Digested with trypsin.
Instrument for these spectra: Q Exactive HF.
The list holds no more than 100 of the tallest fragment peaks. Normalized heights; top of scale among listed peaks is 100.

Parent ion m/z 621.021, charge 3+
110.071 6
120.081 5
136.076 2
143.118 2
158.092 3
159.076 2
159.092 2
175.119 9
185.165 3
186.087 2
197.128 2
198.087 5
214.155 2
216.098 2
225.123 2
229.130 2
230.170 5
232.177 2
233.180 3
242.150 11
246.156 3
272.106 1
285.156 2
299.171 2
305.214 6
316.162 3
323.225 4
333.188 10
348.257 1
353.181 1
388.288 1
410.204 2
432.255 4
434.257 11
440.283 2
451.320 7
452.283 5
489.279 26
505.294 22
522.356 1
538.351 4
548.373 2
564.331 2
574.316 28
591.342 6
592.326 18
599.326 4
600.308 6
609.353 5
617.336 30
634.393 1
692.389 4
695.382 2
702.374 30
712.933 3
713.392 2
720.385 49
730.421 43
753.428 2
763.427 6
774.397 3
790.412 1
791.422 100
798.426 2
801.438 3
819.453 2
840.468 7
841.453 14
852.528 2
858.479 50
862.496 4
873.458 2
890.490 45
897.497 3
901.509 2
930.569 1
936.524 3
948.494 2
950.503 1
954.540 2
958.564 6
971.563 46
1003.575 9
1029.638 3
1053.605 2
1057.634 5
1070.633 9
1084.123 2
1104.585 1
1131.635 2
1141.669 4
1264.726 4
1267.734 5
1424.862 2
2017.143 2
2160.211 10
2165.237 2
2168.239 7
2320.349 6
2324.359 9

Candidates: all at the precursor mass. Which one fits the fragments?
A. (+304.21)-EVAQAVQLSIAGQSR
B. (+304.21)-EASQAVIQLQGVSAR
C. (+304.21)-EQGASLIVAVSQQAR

(B)
Count the b and y ions that match: 2 for A, 19 for B and 7 for C.

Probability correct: 99%
Peak assignments: 791.42: b5+, 858.48: y8+, 720.39: b4+, 971.56: y9+, 890.49: b6+, 730.42: y7+, 617.34: y6+, 702.37: b4-H2O+, 574.32: b3-H2O+, 489.28: y5+, 505.29: b2+, 592.33: b3+, 841.45: y8-NH3+, 434.26: b1+, 242.15: int IQ, 333.19: y3+, 175.12: y1+, 1003.58: b7+, 1070.63: y10+, 840.47: y8-H2O+, 305.21: tag ion, 600.31: y6-NH3+, 763.43: a5+, 198.09: int SQ-H2O, 862.50: a6+, 599.33: y6-H2O+, 1141.67: y11+, 692.39: a4+, 432.26: y4+, 158.09: y1-NH3+, 246.16: y2+, 316.16: y3-NH3+, 774.40: b5-NH3+, 214.16: int IQ-CO, 713.39: y7-NH3+, 1131.64: b8+, 564.33: a3+, 216.10: int SQ, 1053.61: y10-NH3+, 954.54: y9-NH3+, 229.13: y2-NH3+, 873.46: b6-NH3+, 186.09: int QG, 285.16: int QGV, 299.17: int QAV, 159.08: int AS